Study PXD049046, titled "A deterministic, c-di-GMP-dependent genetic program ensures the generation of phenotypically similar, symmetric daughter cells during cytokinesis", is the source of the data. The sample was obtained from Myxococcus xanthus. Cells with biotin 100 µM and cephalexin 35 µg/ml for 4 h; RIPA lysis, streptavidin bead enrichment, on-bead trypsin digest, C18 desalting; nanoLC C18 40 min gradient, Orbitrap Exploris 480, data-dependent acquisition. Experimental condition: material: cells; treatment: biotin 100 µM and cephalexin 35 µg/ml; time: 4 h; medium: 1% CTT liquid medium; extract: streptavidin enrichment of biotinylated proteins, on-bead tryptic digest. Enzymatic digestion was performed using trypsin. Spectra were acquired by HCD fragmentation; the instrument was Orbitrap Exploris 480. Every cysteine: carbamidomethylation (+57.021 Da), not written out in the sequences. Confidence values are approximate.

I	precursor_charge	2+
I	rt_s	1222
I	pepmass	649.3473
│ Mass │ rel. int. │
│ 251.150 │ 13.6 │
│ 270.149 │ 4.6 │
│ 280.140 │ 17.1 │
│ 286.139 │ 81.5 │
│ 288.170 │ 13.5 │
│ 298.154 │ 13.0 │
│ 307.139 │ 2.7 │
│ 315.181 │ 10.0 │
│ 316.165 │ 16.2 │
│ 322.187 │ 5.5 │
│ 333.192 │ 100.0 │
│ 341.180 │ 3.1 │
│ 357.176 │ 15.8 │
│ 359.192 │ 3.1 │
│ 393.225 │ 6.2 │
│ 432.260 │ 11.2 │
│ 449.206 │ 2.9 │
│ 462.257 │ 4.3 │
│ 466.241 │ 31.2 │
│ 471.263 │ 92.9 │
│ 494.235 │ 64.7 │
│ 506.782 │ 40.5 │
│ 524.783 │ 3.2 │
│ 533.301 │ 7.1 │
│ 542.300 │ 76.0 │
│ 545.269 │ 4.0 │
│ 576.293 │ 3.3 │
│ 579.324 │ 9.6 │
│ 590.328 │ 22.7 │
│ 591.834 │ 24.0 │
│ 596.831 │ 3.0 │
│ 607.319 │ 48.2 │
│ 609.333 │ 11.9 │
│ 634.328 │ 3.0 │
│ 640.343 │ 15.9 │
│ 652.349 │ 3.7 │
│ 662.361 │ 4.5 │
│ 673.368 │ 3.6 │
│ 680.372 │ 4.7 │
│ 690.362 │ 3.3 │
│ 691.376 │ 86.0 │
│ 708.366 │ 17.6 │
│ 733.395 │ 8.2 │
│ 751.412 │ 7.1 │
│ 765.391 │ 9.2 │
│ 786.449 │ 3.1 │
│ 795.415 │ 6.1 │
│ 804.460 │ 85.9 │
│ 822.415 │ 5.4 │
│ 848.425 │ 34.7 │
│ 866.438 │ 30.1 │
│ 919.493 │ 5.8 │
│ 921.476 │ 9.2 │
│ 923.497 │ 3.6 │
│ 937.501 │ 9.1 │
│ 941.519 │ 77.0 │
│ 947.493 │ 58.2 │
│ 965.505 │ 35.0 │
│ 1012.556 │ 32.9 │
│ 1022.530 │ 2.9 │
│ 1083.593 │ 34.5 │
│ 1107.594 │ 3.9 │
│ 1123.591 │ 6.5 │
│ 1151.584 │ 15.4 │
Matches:
#1 DVAAHITGTVWK [0.99]
PTMs: none; Molecular formula: C59H92N16O17; Error: -2.0 ppm; Explained intensity: 90%; Backbone bonds with an ion: 11 of 11; Source protein: Acetyl-CoA carboxylase biotin carboxyl carrier protein subunit (BHS09_27985, Q1A7N3); Peptide ends: one end was not made by the enzyme; Stretches of unproven order: none
Assigned peaks: 333.192 -> y2, 432.260 -> y3, 590.328 -> y5, 691.376 -> y6, 804.460 -> y7, 941.519 -> y8, 471.263 -> y8^2, 1012.556 -> y9, 506.782 -> y9^2, 1083.593 -> y10, 542.300 -> y10^2, 591.834 -> y11^2, 286.139 -> b3, 357.176 -> b4, 494.235 -> b5, 607.319 -> b6, 708.366 -> b7, 765.391 -> b8, 866.438 -> b9, 965.505 -> b10, 1151.584 -> b11, 576.293 -> b11^2, 315.181 -> y2-H2O, 316.165 -> y2-NH3, 673.368 -> y6-H2O, 786.449 -> y7-H2O, 462.257 -> y8-H2O^2, 690.362 -> b7-H2O, 848.425 -> b9-H2O, 947.493 -> b10-H2O, 466.241 -> a5, 579.324 -> a6, 680.372 -> a7, 1123.591 -> a11, 640.343 -> precursor-H2O^2, 251.150 -> int(HI), 280.140 -> int(AAH), 322.187 -> int(AHI), 359.192 -> int(TGTV), 393.225 -> int(AAHI)